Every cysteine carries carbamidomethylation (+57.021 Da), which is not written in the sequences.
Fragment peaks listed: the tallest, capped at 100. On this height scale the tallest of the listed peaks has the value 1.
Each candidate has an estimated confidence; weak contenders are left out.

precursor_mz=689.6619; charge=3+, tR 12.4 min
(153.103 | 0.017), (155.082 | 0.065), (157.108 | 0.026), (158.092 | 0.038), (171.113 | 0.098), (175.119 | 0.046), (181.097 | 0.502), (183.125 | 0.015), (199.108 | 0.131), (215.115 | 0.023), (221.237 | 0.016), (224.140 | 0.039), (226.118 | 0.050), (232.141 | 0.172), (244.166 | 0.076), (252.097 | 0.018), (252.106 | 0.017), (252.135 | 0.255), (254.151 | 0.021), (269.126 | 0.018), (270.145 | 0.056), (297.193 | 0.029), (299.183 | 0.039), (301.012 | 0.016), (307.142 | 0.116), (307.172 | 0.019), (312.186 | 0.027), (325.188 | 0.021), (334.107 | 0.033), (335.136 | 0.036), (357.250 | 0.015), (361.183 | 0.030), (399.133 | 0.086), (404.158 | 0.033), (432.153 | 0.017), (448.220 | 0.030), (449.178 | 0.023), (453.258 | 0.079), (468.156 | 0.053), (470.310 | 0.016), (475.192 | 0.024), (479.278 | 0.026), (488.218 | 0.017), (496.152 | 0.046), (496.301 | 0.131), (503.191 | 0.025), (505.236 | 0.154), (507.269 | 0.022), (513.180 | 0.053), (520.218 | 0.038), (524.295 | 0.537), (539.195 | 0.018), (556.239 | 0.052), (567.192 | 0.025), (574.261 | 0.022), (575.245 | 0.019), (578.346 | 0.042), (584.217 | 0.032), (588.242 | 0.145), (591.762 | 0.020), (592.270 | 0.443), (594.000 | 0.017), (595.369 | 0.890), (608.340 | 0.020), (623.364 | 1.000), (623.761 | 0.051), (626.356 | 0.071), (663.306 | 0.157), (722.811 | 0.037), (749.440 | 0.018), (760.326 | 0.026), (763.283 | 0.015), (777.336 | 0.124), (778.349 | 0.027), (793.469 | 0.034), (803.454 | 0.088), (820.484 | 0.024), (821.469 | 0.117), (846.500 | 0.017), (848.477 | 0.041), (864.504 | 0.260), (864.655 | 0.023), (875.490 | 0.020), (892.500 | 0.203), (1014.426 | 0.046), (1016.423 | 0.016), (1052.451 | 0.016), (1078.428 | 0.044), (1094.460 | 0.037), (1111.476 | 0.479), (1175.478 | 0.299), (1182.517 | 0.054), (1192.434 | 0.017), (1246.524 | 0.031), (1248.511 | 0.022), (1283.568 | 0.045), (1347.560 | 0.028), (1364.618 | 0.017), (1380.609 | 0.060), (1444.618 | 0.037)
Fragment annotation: int(PG) 155.08; y1-H2O 157.11; y1-NH3 158.09; int(AV) 171.11; y1 175.12; y3²⁺ 181.10; int(PT) 199.11; y2-NH3 215.12; int(APG) 226.12; y2 232.14; int(PD[Dehydrated]G) 252.10; int(PTA-H2O) 252.14; int(PTA) 270.15; b3 299.18; b7²⁺ 312.19; int(PGAV) 325.19; y3 361.18; int(PD[Dehydrated]GM[Oxidation]) 399.13; y4 448.22; b5 453.26; a6 496.30; y5 505.24; b6-NH3 507.27; int(PD[Dehydrated]GM[Oxidation]N) 513.18; b6 524.30; y12-CH4SO²⁺ 556.24; y6-H2O 574.26; y6-NH3 575.25; int(PD[Dehydrated]GM[Oxidation]NA) 584.22; y12²⁺ 588.24; y13-CH4SO²⁺ 591.76; y6 592.27; a7 595.37; b7 623.36; y13²⁺ 623.76; y7 663.31; y15²⁺ 722.81; y8-NH3 760.33; a9 793.47; b9-H2O 803.45; b9 821.47; a10 864.50; b10 892.50; y11-CH4SO 1014.43; y11 1078.43; y12-CH4SO 1111.48; y12 1175.48; y13-CH4SO 1182.52; y13 1246.52; y14-CH4SO 1283.57; y14 1347.56; y15-CH4SO 1380.61; y15 1444.62
Best match: RAAPGAVPTAPD[Dehydrated]GM[Oxidation]NASGSEGR
Certainty: strong, 85%
Alternatives: anything else - very weak, 15%
Calculated mass: 2065.9599 Da; Backbone bonds with an ion: 15 of 21; From protein: Peptidoglycan-associated protein (pal, A0A0K2GHI3); Measured neutral mass: 2065.964 Da; Residues the ladder does not order: R1-A3, P4-G5, D12-N15

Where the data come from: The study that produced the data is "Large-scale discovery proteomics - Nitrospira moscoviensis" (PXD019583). The sample was sourced from Nitrospira moscoviensis. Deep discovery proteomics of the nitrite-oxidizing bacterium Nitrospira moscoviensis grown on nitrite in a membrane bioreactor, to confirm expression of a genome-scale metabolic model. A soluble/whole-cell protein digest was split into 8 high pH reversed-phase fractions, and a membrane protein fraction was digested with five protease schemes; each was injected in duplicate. The sample: strain: M-1; genome: NZ_CP011801.1; material: cells; medium: NOB mineral salts medium with nitrite; setting: membrane bioreactor, steady state; extract: membrane protein fraction (DDM solubilised). Digestion enzyme: trypsin. Measurements were performed with Q Exactive as the instrument.